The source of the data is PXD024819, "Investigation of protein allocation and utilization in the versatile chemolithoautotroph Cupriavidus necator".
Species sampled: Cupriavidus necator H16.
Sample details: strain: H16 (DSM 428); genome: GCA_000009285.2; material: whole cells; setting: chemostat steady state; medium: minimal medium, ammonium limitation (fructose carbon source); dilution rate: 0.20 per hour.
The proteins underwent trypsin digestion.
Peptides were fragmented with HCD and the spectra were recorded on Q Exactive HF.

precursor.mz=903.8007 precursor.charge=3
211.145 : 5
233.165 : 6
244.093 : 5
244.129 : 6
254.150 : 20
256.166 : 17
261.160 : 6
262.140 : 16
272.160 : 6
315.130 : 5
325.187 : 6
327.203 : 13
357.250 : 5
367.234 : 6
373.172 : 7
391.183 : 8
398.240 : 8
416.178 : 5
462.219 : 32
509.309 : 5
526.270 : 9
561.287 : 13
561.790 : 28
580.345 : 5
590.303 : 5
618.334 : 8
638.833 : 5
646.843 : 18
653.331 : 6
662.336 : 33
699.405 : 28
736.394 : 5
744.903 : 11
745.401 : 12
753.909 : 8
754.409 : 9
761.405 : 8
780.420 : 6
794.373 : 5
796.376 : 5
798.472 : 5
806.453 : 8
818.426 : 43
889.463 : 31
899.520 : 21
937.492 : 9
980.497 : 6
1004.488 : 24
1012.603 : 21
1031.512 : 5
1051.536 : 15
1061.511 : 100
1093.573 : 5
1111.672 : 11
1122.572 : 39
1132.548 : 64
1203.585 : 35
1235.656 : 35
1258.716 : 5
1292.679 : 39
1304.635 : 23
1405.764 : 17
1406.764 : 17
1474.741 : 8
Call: AALAASLAHMNALGLTAAGDAGVTVAEDK
ID confidence: 0.99
Modified residues: none; Elemental formula: C115H193N33O40S; Calculated mass: 2708.3803 Da; Matched intensity: 82%; Bonds covered: 22 of 28; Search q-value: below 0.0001; Measured neutral mass: 2708.380 Da; Order taken from the database: A1-L3, S6-H9, D28-K29
Interpreted peaks:
mz,ion
262.140,y2
391.183,y3
462.219,y4
561.287,y5
662.336,y6
761.405,y7
818.426,y8
889.463,y9
1004.488,y10
1061.511,y11
1132.548,y12
1203.585,y13
1304.635,y14
1474.741,y16
256.166,b3
327.203,b4
398.240,b5
806.453,b9
937.492,b10
1051.536,b11
526.270,b11 2+
1122.572,b12
561.790,b12 2+
1235.656,b13
618.334,b13 2+
1292.679,b14
646.843,b14 2+
1405.764,b15
753.909,b16 2+
244.129,y2-H2O
373.172,y3-H2O
580.345,b7-H2O
744.903,b16-H2O 2+
745.401,b16-NH3 2+
780.420,b17-H2O 2+
244.093,int. AGD
254.150,int. ASL-H2O
272.160,int. ASL
315.130,int. AAGD
754.409,b16 2+ isotope
1406.764,b15 isotope
Likely also present: LFADTM[+15.9949]VITVPASSPIK [z=2] - b2 261.160, y3 357.250, y7 699.405, b7 794.373, y8 798.472, y9 899.520, y10 1012.603, y11 1111.672, y12 1258.716